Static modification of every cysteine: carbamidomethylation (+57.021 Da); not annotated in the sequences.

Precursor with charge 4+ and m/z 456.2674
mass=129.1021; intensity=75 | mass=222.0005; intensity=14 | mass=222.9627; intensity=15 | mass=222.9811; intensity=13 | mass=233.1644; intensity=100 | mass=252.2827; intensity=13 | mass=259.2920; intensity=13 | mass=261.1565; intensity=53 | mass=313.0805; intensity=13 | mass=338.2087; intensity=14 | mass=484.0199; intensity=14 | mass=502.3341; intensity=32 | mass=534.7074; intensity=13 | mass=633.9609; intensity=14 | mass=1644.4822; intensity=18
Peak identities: 502.3341 (y4) | 261.1565 (b2) | 129.1021 (y1-18) | 233.1644 (a2)
Proposed peptide: FLQLTKFDDLVLKNK (60%)

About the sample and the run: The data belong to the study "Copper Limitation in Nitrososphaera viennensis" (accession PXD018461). Source species: Nitrososphaera viennensis EN76. Experimental condition: strain: EN76; material: cells; treatment: copper limitation (TETA chelator); time: 13 days; extract: TRIzol protein extract. Digestion was done with trypsin. Run on Q Exactive Plus. Multiply charged fragments may be listed at their singly charged m/z, since the data were charge-deconvoluted.